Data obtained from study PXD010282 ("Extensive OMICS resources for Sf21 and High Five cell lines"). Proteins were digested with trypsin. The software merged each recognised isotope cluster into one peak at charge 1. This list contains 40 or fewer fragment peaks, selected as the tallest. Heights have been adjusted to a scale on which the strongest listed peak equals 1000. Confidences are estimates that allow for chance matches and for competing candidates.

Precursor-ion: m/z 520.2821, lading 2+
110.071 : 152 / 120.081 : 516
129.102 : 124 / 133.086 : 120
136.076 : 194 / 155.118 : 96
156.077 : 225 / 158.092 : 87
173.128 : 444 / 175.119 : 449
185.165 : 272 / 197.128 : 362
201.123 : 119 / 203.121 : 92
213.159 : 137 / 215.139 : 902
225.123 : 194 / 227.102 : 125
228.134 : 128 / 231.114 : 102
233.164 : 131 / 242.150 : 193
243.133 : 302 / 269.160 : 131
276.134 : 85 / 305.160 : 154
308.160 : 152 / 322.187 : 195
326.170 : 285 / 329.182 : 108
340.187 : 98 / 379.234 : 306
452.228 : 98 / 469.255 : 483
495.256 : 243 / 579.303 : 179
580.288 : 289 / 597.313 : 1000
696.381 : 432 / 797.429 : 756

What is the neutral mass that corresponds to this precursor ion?
It comes to 1038.550 Da, via (m/z − 1.00728) × 2.

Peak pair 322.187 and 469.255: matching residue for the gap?
The two peaks differ by 147.068; this matches phenylalanine (F), residue mass 147.068.

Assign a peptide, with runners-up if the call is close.
ELTVQFFR
ID confidence: confident
Close rivals: none

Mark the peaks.
y1 +R at 175.119, y2 +F at 322.187, y3 +F at 469.255, y4 +Q at 597.313, y5 +V at 696.381, y6 +T at 797.429, b2 +EL at 243.133, y1-NH3 at 158.092, y2-NH3 at 305.160, y3-NH3 at 452.228, y4-H2O at 579.303, y4-NH3 at 580.288, b2-H2O at 225.123, b3-H2O at 326.170, a2 at 215.139, int. TV-CO at 173.128, int. TV at 201.123, int. VQ at 228.134, int. QF at 276.134, int. TVQ at 329.182, immonium F at 120.081